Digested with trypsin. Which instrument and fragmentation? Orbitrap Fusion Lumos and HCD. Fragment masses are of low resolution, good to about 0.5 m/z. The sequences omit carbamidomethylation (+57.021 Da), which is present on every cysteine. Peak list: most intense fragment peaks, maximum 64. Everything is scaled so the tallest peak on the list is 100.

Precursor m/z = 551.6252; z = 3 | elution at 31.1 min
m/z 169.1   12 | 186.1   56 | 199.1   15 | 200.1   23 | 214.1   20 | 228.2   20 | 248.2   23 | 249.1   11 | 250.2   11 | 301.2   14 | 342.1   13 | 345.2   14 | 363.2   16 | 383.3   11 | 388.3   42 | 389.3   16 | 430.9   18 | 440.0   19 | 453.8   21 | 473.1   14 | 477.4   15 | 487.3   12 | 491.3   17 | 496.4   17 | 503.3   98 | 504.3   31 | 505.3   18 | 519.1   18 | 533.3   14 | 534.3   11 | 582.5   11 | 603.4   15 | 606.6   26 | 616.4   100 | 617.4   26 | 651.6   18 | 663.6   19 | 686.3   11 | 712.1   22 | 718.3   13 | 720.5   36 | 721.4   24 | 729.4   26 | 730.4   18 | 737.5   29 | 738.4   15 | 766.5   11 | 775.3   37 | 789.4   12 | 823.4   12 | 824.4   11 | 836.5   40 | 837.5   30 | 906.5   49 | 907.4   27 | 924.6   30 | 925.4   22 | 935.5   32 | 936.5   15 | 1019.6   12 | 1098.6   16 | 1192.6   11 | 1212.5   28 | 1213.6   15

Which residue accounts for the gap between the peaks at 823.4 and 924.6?
A gap of 101.2 fits threonine (T), residue mass 101.0.

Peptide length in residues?
Length: 15 residues.

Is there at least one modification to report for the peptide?
None.

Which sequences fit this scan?
LLHESADGTLLDVNR
Confidence in the match: secure, 99%

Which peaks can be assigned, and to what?
616.4 -> y5 | 503.3 -> y4 | 906.5 -> b9-H2O | 388.3 -> y3 | 504.3 -> y4 iso1 | 924.6 -> b9 | 907.4 -> b9-H2O iso1 | 617.4 -> y5 iso1 | 729.4 -> y6 | 925.4 -> b9 iso1 | 453.8 -> b9-H2O 2+ | 651.6 -> b6 | 389.3 -> y3 iso1 | 1019.6 -> b10-H2O | 823.4 -> b8 | 766.5 -> b7

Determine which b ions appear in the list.
b6, b7, b8 and b9.